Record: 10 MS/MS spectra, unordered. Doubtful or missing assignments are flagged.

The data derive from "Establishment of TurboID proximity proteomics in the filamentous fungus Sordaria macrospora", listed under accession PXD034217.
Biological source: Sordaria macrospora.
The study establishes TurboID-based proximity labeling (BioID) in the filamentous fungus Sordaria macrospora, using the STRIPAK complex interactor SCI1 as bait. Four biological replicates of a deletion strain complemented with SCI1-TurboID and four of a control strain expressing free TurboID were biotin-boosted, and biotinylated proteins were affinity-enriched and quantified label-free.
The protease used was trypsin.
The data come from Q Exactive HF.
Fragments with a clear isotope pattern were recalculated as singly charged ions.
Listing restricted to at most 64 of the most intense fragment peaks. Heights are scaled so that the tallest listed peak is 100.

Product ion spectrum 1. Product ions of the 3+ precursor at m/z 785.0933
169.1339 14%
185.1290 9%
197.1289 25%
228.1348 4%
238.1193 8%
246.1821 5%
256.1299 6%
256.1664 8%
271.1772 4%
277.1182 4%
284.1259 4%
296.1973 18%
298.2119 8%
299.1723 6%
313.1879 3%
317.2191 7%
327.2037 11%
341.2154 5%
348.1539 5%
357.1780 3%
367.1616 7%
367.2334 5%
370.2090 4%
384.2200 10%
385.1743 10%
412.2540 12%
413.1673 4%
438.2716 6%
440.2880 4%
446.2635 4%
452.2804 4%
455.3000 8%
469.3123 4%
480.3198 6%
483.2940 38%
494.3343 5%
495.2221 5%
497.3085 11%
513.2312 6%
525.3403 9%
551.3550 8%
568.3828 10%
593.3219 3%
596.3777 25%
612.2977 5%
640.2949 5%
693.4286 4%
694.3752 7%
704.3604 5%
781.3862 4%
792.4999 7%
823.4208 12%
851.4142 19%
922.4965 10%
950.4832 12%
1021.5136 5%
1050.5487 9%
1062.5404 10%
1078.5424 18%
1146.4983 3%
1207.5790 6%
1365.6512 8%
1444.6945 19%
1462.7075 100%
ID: LAIAAGVPVVPGTEGAVET(fo)FEAVK [60%] or another sequence or form [40%]
Annotation:
1462.7075	y14
197.1289	internal VP
596.3777	b7
1444.6945	y14-H2O
851.4142	y7
1078.5424	y10
296.1973	internal VPV
169.1339	internal VP-CO
950.4832	y8
497.3085	b6
327.2037	internal AIAA
568.3828	a7
385.1743	internal PGTE
185.1290	b2
1365.6512	y13
238.1193	internal PGT-H2O
256.1664	internal AIA
298.2119	b3
317.2191	y3
792.4999	b9
299.1723	internal AAGV
256.1299	internal PGT
513.2312	internal PGTEGA
1207.5790	y11
348.1539	internal FEA
704.3604	y6-H2O
1021.5136	y9
246.1821	y2
446.2635	y4
228.1348	internal AGV
277.1182	internal T(fo)F
781.3862	y15²⁺
693.4286	b8
440.2880	b5
469.3123	a6
313.1879	internal IAAG
593.3219	y5
357.1780	internal EGAV

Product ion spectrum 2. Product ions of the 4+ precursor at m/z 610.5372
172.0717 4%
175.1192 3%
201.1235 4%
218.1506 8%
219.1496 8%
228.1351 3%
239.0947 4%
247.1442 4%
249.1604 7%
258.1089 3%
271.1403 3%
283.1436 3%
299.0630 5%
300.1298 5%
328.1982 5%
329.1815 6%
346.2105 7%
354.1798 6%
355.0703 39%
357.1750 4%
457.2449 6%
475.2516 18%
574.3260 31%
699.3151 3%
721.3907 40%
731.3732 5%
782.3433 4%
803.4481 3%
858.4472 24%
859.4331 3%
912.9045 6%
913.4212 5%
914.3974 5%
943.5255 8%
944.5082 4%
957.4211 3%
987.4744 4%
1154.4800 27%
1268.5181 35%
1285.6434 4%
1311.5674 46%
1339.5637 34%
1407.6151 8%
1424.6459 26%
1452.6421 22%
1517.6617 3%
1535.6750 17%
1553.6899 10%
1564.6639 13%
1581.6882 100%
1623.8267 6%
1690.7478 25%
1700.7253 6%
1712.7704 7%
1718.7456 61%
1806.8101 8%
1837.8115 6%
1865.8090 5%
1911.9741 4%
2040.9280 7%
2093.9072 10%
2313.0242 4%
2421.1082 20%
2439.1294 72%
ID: GANGVAYASLPDNAIEHFVEQAK, carrying a calcium ion in place of two protons (+37.947 Da) at an undetermined site [90%]
Species: Sordaria macrospora
Annotation:
1581.6882	b16
2439.1294	p
1718.7456	b17
1311.5674	a14
721.3907	y6
1268.5181	b13
1339.5637	b14
574.3260	y5
1154.4800	b12
1424.6459	a15
1690.7478	a17
858.4472	y7
1452.6421	b15
475.2516	y4
1535.6750	y13
1564.6639	b16-NH3
1553.6899	a16
2093.9072	b20
1806.8101	y16
218.1506	y2
219.1496	internal FV-CO
2040.9280	y18
346.2105	y3
1837.8115	a18
329.1815	y3-NH3
1700.7253	b17-H2O
457.2449	y4-H2O
300.1298	b4
328.1982	y3-H2O
1865.8090	b18
247.1442	internal FV
357.1750	internal VEQ
201.1235	y2-NH3
172.0717	internal NG
1285.6434	y11
987.4744	y8
258.1089	internal EQ
1517.6617	y13-H2O
228.1351	internal GVA
271.1403	internal NGV

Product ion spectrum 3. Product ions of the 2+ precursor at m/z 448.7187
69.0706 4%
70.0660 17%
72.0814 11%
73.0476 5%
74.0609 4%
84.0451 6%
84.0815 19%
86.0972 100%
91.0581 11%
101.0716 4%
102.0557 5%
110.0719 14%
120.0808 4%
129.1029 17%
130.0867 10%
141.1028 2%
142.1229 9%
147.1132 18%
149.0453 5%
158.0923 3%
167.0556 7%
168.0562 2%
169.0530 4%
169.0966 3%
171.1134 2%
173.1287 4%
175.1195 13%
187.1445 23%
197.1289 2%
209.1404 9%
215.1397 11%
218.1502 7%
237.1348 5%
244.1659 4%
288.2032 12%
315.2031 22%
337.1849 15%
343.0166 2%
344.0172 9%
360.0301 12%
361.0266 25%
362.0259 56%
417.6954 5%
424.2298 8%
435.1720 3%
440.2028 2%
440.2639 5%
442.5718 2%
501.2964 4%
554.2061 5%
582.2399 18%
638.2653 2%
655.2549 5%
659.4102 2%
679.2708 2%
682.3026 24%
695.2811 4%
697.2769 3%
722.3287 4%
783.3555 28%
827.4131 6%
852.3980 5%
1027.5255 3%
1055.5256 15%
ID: ITTEDPAK with a sodium ion in place of a proton (+21.982 Da); the site is not settled [90%]
Species: Sordaria macrospora
Annotation:
86.0972	imm L/I
783.3555	y7
682.3026	y6
187.1445	a2
315.2031	y3
84.0815	imm K-NH3
582.2399	b5
147.1132	y1
70.0660	imm P
129.1029	y1-H2O
215.1397	b2
130.0867	y1-NH3
218.1502	y2
74.0609	imm T
169.0966	internal PA
197.1289	b2-H2O
141.1028	internal PA-CO

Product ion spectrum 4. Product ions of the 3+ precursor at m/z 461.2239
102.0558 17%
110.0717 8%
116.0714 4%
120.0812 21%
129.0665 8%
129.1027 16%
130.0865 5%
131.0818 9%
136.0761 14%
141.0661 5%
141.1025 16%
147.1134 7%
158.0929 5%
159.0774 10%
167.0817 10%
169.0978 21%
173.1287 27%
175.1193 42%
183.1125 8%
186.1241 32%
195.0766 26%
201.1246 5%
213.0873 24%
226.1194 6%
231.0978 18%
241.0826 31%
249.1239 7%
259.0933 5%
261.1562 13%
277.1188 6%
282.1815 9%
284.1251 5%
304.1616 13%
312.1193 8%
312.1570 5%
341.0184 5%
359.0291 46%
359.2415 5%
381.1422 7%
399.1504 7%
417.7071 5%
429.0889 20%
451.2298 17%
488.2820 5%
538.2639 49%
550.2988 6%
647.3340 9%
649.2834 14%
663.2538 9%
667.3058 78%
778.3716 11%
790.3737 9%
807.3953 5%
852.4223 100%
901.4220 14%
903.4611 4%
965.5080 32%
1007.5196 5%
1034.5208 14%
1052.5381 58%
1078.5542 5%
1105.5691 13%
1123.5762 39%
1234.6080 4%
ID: EEASLK(cam)ESFER [75%] or another sequence or form [25%]
Annotation:
852.4223	y6
667.3058	y5
1052.5381	y8
538.2639	y4
175.1193	y1
1123.5762	y9
965.5080	y7
241.0826	b2-H2O
173.1287	internal SL-CO
120.0812	imm F
231.0978	a2
102.0558	a1
451.2298	y3
1034.5208	y8-H2O
1105.5691	y9-H2O
304.1616	y2
159.0774	internal AS
131.0818	internal AS-CO
312.1193	b3-H2O
183.1125	internal SL-H2O
249.1239	internal FE-CO
399.1504	b4-H2O
226.1194	y3²⁺
277.1188	internal FE
158.0929	y1-NH3
259.0933	b2
201.1246	internal SL
417.7071	y6-H2O²⁺
141.0661	internal AS-H2O
1234.6080	y10-H2O

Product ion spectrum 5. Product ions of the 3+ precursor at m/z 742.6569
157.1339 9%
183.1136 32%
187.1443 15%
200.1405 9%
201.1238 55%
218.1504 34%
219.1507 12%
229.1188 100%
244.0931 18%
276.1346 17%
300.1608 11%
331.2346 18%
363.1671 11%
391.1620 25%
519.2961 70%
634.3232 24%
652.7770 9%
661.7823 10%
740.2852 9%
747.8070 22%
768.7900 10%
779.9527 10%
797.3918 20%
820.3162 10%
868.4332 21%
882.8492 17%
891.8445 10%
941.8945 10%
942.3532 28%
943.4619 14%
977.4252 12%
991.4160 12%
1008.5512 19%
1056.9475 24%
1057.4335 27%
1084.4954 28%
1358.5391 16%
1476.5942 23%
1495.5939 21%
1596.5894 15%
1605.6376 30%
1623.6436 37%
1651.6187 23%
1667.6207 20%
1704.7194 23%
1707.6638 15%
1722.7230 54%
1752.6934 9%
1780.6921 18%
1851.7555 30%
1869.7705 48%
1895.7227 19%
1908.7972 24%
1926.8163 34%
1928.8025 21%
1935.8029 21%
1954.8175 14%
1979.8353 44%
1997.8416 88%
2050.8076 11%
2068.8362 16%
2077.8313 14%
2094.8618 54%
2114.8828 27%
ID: IDAGFVEGDTVSEAYDGMIAK and a calcium ion in place of two protons (+37.947 Da), position not fixed by the fragments [90%]
Species: Sordaria macrospora
Annotation:
229.1188	b2
1997.8416	y19
519.2961	y5
201.1238	a2
2094.8618	y20-H2O
1722.7230	y16
1869.7705	y17
1979.8353	y19-H2O
1623.6436	y15
218.1504	y2
1926.8163	y18
1605.6376	y15-H2O
1851.7555	y17-H2O
1084.4954	y10
942.3532	b9
391.1620	internal DAGF
634.3232	y6
1056.9475	y20²⁺
1908.7972	y18-H2O
1476.5942	y14-H2O
1704.7194	y16-H2O
747.8070	y14²⁺
868.4332	y8
797.3918	y7
1895.7227	b18
244.0931	internal DAG
331.2346	y3
276.1346	internal AGF
1358.5391	b13
1707.6638	b16
300.1608	b3
200.1405	y2-H2O

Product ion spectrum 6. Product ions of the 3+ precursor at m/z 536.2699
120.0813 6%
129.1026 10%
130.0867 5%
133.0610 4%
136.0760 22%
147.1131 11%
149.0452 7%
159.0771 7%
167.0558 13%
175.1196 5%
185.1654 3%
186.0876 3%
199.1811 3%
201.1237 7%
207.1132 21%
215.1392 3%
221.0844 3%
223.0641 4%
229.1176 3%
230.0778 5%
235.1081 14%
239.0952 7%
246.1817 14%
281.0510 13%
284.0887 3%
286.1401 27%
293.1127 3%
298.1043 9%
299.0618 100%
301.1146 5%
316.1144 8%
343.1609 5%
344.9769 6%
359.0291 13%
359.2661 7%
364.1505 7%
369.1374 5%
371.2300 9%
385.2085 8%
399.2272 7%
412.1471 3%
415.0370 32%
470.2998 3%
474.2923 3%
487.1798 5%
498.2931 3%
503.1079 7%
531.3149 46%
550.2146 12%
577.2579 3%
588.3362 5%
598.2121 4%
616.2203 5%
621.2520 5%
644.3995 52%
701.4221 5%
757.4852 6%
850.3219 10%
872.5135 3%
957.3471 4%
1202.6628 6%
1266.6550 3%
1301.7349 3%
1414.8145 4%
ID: AYEE(cam)ANDLLGDIVK [70%] or another sequence or form [30%]
Annotation:
644.3995	y6
531.3149	y5
286.1401	internal LGD
136.0760	imm Y
207.1132	a2
246.1817	y2
235.1081	b2
550.2146	b4
147.1131	y1
129.1026	y1-H2O
850.3219	b7
385.2085	internal GDIV
359.2661	y3
364.1505	b3
399.2272	internal DLLG
757.4852	y7
621.2520	b5
301.1146	internal AND
343.1609	internal NDL
487.1798	internal E(cam)AND
130.0867	y1-NH3
474.2923	y4
872.5135	y8

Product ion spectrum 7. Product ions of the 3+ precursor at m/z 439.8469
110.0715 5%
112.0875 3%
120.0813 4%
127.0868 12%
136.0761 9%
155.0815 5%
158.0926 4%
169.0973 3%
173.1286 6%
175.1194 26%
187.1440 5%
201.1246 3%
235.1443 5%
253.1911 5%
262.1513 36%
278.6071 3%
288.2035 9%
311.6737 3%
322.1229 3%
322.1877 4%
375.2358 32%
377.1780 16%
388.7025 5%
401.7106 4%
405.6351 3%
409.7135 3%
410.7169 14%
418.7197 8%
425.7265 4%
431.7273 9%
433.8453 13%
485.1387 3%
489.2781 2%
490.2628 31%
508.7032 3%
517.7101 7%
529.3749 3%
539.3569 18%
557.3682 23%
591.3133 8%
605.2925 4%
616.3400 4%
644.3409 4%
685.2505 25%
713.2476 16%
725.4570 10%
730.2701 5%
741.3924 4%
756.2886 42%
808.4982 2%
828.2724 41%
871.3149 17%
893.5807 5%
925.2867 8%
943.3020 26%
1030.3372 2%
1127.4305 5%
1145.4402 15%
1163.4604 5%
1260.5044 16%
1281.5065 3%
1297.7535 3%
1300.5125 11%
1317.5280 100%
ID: GPEYVEDDSIR + a calcium ion in place of two protons (+37.947 Da) (site open) [90%]
Species: Sordaria macrospora
Annotation:
1317.5280	p
828.2724	b7
375.2358	y3
490.2628	y4
175.1194	y1
943.3020	b8
685.2505	a6
1260.5044	y10
713.2476	b6
1145.4402	y9-H2O
433.8453	p-H2O³⁺
127.0868	a2
288.2035	y2
136.0761	imm Y
925.2867	b8-H2O
517.7101	y8²⁺
155.0815	b2
1163.4604	y9
605.2925	y5
158.0926	y1-NH3
508.7032	y8-H2O²⁺
112.0875	imm R-NH3
1030.3372	b9

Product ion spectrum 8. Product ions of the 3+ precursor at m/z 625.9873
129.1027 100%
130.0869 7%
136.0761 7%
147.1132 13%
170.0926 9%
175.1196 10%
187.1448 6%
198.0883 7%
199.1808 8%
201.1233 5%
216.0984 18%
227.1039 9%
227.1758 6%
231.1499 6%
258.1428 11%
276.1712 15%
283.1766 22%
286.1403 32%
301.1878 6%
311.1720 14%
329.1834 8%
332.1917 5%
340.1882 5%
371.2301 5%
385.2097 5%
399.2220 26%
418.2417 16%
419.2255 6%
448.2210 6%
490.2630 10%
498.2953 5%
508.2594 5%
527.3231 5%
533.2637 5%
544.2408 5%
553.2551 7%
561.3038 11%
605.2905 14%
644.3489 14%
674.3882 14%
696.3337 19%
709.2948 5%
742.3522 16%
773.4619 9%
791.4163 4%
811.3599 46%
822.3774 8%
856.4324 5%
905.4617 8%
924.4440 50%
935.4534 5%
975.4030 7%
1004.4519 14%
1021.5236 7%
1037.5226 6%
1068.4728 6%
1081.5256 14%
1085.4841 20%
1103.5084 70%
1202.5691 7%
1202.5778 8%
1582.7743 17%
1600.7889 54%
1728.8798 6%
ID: FKGDIIVPELHDASGQK and a sodium ion in place of a proton (+21.982 Da), position not fixed by the fragments [90%]
Species: Sordaria macrospora
Annotation:
129.1027	y1-H2O
1103.5084	y10
1600.7889	y15
286.1403	internal GDI
399.2220	internal GDII
216.0984	b4-NH3²⁺
1582.7743	y15-H2O
742.3522	y7
276.1712	b2
605.2905	y6
674.3882	b6
147.1132	y1
561.3038	b5
258.1428	y2-NH3
490.2630	y5
773.4619	b7
1202.5778	y11
329.1834	b6-NH3²⁺
130.0869	y1-NH3
1021.5236	b9
448.2210	b4
1728.8798	y16
419.2255	y4
332.1917	y3
856.4324	b16-H2O²⁺

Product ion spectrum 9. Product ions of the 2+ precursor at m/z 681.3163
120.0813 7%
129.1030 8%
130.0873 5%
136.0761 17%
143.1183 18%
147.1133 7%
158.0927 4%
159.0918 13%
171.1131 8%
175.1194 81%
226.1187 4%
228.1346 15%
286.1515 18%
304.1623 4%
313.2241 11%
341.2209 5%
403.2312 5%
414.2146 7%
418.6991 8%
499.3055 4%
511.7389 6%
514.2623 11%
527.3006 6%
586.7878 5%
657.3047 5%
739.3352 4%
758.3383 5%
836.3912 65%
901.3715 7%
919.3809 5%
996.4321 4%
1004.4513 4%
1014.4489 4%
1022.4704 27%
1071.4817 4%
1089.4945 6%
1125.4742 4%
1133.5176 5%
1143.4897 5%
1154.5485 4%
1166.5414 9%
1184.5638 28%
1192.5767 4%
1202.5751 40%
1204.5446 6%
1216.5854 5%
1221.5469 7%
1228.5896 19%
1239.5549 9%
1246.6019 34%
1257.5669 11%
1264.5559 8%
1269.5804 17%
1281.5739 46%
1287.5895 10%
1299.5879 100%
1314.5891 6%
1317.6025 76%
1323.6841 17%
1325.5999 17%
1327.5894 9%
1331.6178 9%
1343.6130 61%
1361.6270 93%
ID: DLLTSYVEVER, carrying a calcium ion in place of two protons (+37.947 Da) at an undetermined site [90%]
Species: Sordaria macrospora
Annotation:
1361.6270	p
175.1194	y1
1246.6019	y10
1228.5896	y10-H2O
286.1515	y2-H2O
136.0761	imm Y
901.3715	y7-H2O
403.2312	y3
919.3809	y7
1133.5176	y9
304.1623	y2
158.0927	y1-NH3

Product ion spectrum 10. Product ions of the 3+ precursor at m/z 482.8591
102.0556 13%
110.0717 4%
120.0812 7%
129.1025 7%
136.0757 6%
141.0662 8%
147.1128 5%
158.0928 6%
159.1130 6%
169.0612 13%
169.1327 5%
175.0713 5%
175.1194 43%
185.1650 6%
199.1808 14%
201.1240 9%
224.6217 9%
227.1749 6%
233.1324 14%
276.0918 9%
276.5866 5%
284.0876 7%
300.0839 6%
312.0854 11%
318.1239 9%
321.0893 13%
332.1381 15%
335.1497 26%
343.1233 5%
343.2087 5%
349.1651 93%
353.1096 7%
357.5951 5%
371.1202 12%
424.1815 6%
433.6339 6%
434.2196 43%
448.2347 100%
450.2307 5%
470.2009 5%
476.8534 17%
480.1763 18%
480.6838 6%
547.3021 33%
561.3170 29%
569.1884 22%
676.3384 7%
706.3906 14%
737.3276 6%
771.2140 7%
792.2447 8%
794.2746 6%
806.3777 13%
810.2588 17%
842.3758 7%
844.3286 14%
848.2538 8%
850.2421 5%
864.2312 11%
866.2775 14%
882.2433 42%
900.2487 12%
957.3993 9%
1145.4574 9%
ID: EGDSVDGSDLVC(cam)R with a potassium ion in place of a proton (+37.956 Da); the site is not settled [90%]
Species: Sordaria macrospora
Annotation:
434.2196	y3
175.1194	y1
882.2433	b9-H2O
547.3021	y4
335.1497	y2
476.8534	p-H2O³⁺
102.0556	a1
806.3777	y7
169.0612	b2-H2O
900.2487	b9
371.1202	b4-H2O
318.1239	y2-NH3
1145.4574	y10
284.0876	b3-H2O
158.0928	y1-NH3